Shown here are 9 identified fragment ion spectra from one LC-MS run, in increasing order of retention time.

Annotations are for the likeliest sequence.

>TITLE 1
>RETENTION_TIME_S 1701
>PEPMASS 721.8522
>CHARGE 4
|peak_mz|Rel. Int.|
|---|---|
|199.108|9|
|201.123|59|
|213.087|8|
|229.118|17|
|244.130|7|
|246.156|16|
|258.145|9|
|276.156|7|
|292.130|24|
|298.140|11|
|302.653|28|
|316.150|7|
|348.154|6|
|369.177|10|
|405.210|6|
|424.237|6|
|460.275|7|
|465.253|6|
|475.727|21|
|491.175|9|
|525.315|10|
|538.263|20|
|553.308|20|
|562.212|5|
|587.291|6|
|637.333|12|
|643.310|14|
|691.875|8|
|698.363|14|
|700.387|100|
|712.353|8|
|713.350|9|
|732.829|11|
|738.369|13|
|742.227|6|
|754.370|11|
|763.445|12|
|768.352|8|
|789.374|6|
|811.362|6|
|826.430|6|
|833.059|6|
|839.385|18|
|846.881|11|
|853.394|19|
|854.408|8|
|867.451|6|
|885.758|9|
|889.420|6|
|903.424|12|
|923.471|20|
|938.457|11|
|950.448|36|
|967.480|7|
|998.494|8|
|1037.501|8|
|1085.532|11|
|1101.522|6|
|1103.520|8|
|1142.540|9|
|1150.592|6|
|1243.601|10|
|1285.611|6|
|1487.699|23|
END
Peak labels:
ion	m/z
y2 +EK	276.156
y4 +AL	460.275
y6 +YD	738.369
y7 +D	853.394
y8 +P	950.448
y8++	475.727
y18++	1103.520
y20+++ +YK	833.059
y22+++ +SA	885.758
y23+++ +L	923.471
b2 +DL	229.118
b3 +S	316.150
b13++	811.362
b14++ +A	846.881
b15++ +L	903.424
b16++ +K	967.480
y2-H2O	258.145
b3-H2O	298.140
b4-H2O	369.177
b7-NH3	789.374
a2	201.123
int PDYD	491.175
int PDYDA	562.212
Best candidate: DLSAYKQDHDRYEALKPDYDALEK selected as M+1
How sure: very strong, 99%
Monoisotopic mass: 2882.3723 Da
From protein: Lamin dm0 (EmuJ_000973500, A0A068YB74)

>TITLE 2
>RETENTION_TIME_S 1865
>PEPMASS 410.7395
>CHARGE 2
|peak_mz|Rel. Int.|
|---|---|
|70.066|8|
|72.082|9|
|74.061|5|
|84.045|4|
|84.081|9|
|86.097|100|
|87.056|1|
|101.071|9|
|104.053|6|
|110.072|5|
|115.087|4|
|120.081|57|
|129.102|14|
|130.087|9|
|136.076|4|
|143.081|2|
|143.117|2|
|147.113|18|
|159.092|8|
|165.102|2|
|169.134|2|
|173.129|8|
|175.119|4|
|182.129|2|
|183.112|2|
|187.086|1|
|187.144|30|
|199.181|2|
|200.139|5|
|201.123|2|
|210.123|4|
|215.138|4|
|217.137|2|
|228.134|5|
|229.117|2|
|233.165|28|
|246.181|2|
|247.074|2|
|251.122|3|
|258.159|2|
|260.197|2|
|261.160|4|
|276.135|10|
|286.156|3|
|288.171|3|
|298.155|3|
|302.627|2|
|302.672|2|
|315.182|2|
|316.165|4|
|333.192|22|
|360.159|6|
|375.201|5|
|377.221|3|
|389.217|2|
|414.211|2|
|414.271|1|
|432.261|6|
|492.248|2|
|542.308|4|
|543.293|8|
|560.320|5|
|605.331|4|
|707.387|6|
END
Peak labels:
ion	m/z
y1 +K	147.113
y2 +V	246.181
y3 +M	377.221
y4 +D	492.248
y5 +L	605.331
b2 +TL	215.138
y1-H2O	129.102
y1-NH3	130.087
a1	74.061
a2	187.144
int LDM	360.159
immonium V	72.082
immonium K-NH3	84.081
immonium L/I	86.097
immonium M	104.053
Best candidate: TLLDMVK selected as M+1
How sure: strong, 85%
Monoisotopic mass: 818.4572 Da
From protein: Cullin 3 (A0A068Y1K5)

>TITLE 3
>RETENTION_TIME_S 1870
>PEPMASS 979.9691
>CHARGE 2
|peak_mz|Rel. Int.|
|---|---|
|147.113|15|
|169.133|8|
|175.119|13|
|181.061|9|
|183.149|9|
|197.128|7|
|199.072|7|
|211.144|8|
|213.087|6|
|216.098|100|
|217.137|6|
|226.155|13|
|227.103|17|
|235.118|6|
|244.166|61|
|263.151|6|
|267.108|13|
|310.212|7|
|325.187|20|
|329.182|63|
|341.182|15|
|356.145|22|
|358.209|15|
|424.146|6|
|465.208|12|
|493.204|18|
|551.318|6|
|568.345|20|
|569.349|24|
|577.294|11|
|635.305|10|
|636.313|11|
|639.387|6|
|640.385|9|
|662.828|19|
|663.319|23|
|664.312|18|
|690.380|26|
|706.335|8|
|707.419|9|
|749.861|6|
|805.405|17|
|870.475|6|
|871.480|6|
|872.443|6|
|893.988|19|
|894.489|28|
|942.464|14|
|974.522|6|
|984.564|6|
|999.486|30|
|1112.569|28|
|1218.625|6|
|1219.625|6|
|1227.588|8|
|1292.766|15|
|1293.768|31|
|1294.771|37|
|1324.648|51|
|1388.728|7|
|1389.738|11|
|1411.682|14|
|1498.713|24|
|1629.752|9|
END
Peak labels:
ion	m/z
y1 +R	175.119
y5	577.294
y6 +L	690.380
y7 +D	805.405
y8 +H	942.464
y9 +G	999.486
y10 +L	1112.569
y11 +D	1227.588
y12 +P	1324.648
y12++	662.828
y13 +S	1411.682
y14 +S	1498.713
y14++	749.861
y15 +M	1629.752
b2 +SQ	216.098
b3 +L	329.182
b2-NH3	199.072
int PD	213.087
Best candidate: SQLMSSPDLGHDLSSVER selected as M+1
How sure: very strong, 99%
Monoisotopic mass: 1956.9211 Da
From protein: Spectrin beta chain (EmuJ_000849000, A0A068YF82)

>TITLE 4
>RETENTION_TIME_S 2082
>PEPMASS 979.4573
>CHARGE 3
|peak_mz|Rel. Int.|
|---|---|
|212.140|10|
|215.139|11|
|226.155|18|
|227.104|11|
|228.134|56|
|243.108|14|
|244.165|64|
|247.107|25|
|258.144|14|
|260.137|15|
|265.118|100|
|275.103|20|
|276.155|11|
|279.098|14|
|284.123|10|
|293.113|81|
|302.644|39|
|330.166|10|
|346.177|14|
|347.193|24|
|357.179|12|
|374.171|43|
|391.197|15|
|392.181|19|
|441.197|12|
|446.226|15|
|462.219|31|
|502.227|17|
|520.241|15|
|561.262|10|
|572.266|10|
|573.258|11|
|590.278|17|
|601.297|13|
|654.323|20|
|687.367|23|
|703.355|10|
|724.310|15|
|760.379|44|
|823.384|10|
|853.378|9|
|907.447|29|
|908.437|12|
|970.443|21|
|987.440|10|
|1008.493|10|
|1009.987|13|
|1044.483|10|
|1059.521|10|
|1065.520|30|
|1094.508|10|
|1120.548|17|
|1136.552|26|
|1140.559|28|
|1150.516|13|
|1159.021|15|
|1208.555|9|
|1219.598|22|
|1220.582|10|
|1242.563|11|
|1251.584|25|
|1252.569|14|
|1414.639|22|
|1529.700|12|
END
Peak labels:
ion	m/z
y2 +EK	276.155
y3 +A	347.193
y4 +D	462.219
y5 +Q	590.278
y6 +L	703.355
y7 +G	760.379
y8 +F	907.447
y9 +T	1008.493
y10 +G	1065.520
y11 +A	1136.552
y12 +D	1251.584
y13 +Y	1414.639
y18++	987.440
y20++ +TL	1094.508
y21++ +E	1159.021
y22++ +V	1208.555
b2 +EY	293.113
b3 +V	392.181
b4 +Q	520.241
y2-H2O	258.144
y3-NH3	330.166
y5-H2O	572.266
y5-NH3	573.258
y21-NH3++	1150.516
b2-H2O	275.103
b3-H2O	374.171
b4-H2O	502.227
b5-H2O	601.297
a2	265.118
int TL	215.139
int VQ	228.134
int YD	279.098
int QVE	357.179
int YVQ	391.197
Best candidate: EYVQVETLDSDNKYDAGTFGLQDAEK selected as M+1
How sure: very strong, 99%
Monoisotopic mass: 2934.3407 Da
From protein: Ubiquitin carboxyl-terminal hydrolase 7 (EmuJ_000875300, A0A068YCW6)

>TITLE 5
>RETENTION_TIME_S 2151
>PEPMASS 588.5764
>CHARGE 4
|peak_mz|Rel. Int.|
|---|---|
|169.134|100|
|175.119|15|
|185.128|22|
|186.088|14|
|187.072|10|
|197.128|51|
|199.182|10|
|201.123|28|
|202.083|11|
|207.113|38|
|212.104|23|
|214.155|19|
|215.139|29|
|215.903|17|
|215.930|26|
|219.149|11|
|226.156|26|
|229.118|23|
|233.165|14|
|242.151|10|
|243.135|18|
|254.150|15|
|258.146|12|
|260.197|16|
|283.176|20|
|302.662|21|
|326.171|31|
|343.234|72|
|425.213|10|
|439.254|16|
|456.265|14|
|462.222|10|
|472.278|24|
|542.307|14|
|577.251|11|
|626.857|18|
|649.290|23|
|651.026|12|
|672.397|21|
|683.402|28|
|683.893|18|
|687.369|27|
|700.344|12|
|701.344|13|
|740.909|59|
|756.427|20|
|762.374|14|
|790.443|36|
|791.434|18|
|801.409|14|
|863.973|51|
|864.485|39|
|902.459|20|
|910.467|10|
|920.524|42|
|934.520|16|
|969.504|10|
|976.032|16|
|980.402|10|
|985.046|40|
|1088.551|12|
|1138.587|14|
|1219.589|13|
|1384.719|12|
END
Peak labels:
ion	m/z
y3 +PVK	343.234
y4 +E	472.278
y7 +GQV	756.427
y11++	626.857
y12++ +L	683.402
y13++ +D	740.909
y14++ +V	790.443
y15++ +F	863.973
y16++ +L	920.524
y17++ +E	985.046
b3 +AGG	186.088
y17-H2O++	976.032
int GGP	212.104
int GPV	254.150
int PVE	326.171
int PVEL	439.254
Best candidate: AGGPVELFVDLKRPDGQVEPVK selected as M+1
How sure: very strong, 99%
Monoisotopic mass: 2349.2692 Da
From protein: Filamin (EmuJ_000859700, A0A068YFL8)

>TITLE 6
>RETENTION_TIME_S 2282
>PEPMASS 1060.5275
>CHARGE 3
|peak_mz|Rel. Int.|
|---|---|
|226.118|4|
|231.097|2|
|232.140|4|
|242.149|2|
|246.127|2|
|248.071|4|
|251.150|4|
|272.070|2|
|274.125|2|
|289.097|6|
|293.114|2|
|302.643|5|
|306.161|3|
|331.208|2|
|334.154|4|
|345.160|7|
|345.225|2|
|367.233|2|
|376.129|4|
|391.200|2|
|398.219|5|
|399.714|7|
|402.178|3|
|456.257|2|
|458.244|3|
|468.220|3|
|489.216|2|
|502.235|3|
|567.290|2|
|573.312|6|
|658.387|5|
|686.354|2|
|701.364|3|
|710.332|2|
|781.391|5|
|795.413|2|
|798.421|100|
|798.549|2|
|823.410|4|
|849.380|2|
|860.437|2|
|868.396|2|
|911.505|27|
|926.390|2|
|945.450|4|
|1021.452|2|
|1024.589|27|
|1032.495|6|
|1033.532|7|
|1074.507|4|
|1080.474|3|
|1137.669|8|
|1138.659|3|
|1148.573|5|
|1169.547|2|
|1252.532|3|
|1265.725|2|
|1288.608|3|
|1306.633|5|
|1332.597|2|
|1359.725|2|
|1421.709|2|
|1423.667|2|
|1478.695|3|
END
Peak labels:
ion	m/z
y2 +GR	232.140
y3 +V	331.208
y5 +NQ	573.312
y6 +Q	701.364
y7 +P	798.421
y7++	399.714
y8 +I	911.505
y8++	456.257
y9 +I	1024.589
y10 +I	1137.669
y11 +Q	1265.725
b3 +AIC[Carbamidomethyl]	345.160
b4 +I	458.244
b6 +LD	686.354
b7 +H	823.410
b10 +PID	1148.573
b12 +GT	1306.633
b14 +N[Deamidated]G	1478.695
b19++	1021.452
y7-NH3	781.391
y7-NH3++	391.200
b17-H2O++	868.396
a7	795.413
int PQ	226.118
int QI	242.149
int SC[Carbamidomethyl]	248.071
int C[Carbamidomethyl]Q	289.097
int SC[Carbamidomethyl]Q	376.129
int C[Carbamidomethyl]QI	402.178
int PQNQ	468.220
int SC[Carbamidomethyl]QI	489.216
int C[Carbamidomethyl]ILD	502.235
int PQNQV	567.290
Best candidate: AIC[Carbamidomethyl]ILDHPIDGTN[Deamidated]GSTSC[Carbamidomethyl]QIIIPQNQVGR selected as M+1
How sure: strong, 90%
Monoisotopic mass: 3177.5547 Da
From protein: Rab GDP dissociation inhibitor (EmuJ_000767200, A0A068YD19)

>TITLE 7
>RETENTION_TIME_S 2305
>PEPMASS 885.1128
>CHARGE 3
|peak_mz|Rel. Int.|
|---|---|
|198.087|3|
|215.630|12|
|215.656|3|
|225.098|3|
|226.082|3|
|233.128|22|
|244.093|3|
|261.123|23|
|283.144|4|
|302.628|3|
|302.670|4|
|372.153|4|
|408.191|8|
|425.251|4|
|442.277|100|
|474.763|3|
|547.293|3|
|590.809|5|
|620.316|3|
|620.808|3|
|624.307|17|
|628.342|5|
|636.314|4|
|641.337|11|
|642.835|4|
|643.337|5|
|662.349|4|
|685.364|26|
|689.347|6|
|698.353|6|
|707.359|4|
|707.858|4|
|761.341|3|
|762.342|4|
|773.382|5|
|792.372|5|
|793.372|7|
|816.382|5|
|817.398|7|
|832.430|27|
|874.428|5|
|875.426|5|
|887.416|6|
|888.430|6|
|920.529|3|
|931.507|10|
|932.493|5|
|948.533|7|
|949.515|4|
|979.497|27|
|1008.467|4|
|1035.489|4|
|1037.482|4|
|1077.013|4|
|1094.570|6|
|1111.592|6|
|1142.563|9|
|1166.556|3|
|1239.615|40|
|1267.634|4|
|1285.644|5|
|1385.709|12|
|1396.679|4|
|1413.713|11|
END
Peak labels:
ion	m/z
y4	442.277
y6 +AD	628.342
y7 +G	685.364
y8 +F	832.430
y9 +F	979.497
y10 +Y	1142.563
y11 +P	1239.615
y11++	620.316
b3 +QNE	372.153
b5 +LR	641.337
b8 +PPI	948.533
b8++	474.763
b9 +Y	1111.592
b11 +SS	1285.644
b11++	643.337
b12 +Q	1413.713
b12++	707.359
y4-NH3	425.251
b2-H2O	225.098
b2-NH3	226.082
b5-NH3	624.307
b8-NH3	931.507
b9-NH3	1094.570
b9-H2O++	547.293
b10-H2O++	590.809
b11-H2O	1267.634
b12-NH3	1396.679
b12-H2O++	698.353
a8	920.529
a12	1385.709
int PY-CO	233.128
int NE	244.093
int PY	261.123
int PYF	408.191
b12++ iso1	707.858
Best candidate: QNELRPPIYSSQPYFFGADPAVR selected as M+1
How sure: very strong, 99%
Monoisotopic mass: 2651.3132 Da
From protein: CD36 class B scavenger receptor (A0A068Y9I8)

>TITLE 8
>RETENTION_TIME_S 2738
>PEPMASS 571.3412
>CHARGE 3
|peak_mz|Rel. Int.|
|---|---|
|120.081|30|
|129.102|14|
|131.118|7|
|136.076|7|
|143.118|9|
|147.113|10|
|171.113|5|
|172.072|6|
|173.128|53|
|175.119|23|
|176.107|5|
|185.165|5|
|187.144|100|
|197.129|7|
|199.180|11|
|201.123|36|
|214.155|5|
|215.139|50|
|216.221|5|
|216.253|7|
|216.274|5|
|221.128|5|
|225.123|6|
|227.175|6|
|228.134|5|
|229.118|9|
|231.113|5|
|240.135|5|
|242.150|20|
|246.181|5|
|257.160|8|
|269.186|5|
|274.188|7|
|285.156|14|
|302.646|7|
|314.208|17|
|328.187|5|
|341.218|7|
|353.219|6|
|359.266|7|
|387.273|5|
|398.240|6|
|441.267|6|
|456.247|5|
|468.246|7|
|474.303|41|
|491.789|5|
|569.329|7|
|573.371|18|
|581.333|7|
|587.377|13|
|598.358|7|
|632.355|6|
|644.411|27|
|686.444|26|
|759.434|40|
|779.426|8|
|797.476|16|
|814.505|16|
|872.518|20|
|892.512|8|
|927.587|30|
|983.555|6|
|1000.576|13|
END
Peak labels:
ion	m/z
y1 +R	175.119
y2 +V	274.188
y3 +L	387.273
y4 +S	474.303
y5 +V	573.371
y6 +A	644.411
y7 +D	759.434
y8 +I	872.518
y9 +Q	1000.576
b2 +SL	201.123
b3 +L	314.208
b6 +ING	598.358
y2-NH3	257.160
y9-NH3	983.555
y9-H2O++	491.789
b6-NH3	581.333
a2	173.128
int ING	285.156
int LIN	341.218
int LING	398.240
Best candidate: SLLINGIQIDAVSLVR selected as M+1
How sure: strong, 95%
Monoisotopic mass: 1710.0040 Da
From protein: Neurofascin/L1/NrCAM C-terminal domain-containing protein (EmuJ_001058700, A0A068YDM3)

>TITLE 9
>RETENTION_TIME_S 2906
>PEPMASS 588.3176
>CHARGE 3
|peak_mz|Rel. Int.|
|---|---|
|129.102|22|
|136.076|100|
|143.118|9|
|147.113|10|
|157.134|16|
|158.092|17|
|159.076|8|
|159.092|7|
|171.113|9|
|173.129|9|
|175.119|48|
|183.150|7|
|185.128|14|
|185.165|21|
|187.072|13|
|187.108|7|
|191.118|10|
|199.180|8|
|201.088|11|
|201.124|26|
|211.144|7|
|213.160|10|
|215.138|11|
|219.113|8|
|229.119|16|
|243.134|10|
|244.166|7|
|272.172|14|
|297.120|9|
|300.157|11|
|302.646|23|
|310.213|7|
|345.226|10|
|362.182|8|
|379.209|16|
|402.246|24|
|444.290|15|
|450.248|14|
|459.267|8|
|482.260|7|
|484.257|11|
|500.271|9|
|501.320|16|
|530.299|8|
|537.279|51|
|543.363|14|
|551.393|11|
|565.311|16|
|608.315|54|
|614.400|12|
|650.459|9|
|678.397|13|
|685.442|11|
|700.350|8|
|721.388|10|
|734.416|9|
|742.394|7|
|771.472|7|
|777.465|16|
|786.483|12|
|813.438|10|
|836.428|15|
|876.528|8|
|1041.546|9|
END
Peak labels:
ion	m/z
y1 +R	175.119
y3 +FG	379.209
y4 +A	450.248
y5 +S	537.279
y6 +A	608.315
y8 +DI	836.428
b2 +IG	171.113
b5 +LSE	500.271
b7 +IE	742.394
b8 +A	813.438
b10 +LD	1041.546
y1-NH3	158.092
y3-NH3	362.182
b5-H2O	482.260
a2	143.118
int ALD	300.157
Best candidate: IGLSEIEALDIASAFGR selected as M+1
How sure: very strong, 99%
Monoisotopic mass: 1760.9309 Da
From protein: Oligopeptidase (EmuJ_000466300, A0A068Y590)

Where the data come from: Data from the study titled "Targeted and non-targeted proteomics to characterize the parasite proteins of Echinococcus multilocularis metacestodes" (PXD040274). The sample is from Echinococcus multilocularis. The proteins had been digested by trypsin. How were the ions fragmented? By HCD.